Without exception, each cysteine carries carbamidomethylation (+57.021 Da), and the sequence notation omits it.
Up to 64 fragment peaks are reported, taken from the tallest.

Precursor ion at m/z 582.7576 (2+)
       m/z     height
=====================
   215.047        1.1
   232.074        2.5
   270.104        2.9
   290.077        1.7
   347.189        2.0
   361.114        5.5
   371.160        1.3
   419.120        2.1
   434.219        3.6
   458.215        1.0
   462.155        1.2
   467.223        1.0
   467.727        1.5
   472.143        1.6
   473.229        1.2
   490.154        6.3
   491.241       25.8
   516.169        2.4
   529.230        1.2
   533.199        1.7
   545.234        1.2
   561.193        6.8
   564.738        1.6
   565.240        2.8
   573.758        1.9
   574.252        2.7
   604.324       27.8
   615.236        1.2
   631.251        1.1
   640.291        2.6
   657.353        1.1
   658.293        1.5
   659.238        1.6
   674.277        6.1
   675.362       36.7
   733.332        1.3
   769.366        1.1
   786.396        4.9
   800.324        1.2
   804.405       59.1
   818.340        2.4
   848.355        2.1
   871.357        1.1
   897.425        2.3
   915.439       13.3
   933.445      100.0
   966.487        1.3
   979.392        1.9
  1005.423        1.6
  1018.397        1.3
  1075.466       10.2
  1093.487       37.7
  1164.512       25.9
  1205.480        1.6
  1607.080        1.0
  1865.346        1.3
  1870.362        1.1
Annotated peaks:
y3 +AEK	347.19
y4 +S	434.22
y5 +G	491.24
y6 +L	604.32
y7 +A	675.36
y8 +E	804.41
y9 +E	933.45
y9²⁺	467.22
y10 +C	1093.49
b2 +AC	232.07
b3 +E	361.11
b4 +E	490.15
b5 +A	561.19
b6 +L	674.28
b8 +GS	818.34
b10 +AE	1018.40
y5-H2O	473.23
y7-H2O	657.35
y8-H2O	786.40
y9-H2O	915.44
y9-H2O²⁺	458.22
y10-H2O	1075.47
b4-H2O	472.14
b8-H2O	800.32
b9-H2O	871.36
a5	533.20
precursor-H2O²⁺	573.76
precursor-NH3²⁺	574.25
precursor	1164.51
internal-CE	290.08
internal-CEE	419.12
Top hit: ACEEALGSAEK (near certain, 99%)
Molecular formula: C46H77N13O20S; Monoisotopic mass: 1163.5129 Da; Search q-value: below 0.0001; From protein: Dynein light chain (PDIGIT_LOCUS11806, A0A9W4XNR5); Position in protein: 20-30; Neutral mass: 1163.501 Da

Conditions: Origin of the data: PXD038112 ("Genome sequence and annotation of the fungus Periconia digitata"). The biological material was derived from Periconia digitata. Sample details: strain: Y3 (CNCM I-4278); material: mycelium. The protease here was trypsin. Data were collected on timsTOF Pro.